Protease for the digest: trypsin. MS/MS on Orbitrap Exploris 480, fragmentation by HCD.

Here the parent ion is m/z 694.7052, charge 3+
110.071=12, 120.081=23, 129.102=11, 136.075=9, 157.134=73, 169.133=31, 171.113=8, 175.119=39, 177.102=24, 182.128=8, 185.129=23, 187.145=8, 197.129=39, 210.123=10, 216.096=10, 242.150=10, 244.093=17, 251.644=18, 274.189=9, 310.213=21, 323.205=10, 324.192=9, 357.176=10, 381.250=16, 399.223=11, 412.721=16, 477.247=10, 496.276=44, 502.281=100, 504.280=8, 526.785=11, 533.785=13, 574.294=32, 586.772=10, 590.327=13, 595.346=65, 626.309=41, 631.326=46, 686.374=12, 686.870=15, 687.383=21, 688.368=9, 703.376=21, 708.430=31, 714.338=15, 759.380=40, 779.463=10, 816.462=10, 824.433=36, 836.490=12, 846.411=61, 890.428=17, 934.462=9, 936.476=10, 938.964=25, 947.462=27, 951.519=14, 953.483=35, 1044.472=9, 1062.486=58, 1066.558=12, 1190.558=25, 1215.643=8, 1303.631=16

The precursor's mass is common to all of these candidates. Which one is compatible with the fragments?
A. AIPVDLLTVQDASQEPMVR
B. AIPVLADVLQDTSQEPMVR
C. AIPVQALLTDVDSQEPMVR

Option B. For the b and y ions, the match counts are 10 for A, 14 for B and 9 for C.

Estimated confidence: 0.99
Assignments:
502.281	y4
157.134	a2
595.346	internal-PVLADV
846.411	y7
1062.486	y9
631.326	y5
496.276	internal-PVLAD
759.380	y6
197.129	internal-PV
175.119	y1
169.133	internal-PV-CO
947.462	y8
1190.558	y10
185.129	b2
310.213	internal-IPV
251.644	y4^2+
244.093	internal-QD
381.250	b4
1303.631	y11
399.223	internal-VLAD
216.096	internal-SQ
586.772	y10-H2O^2+
357.176	internal-LQD
779.463	b8
242.150	internal-LQ
274.189	y2
1044.472	y9-H2O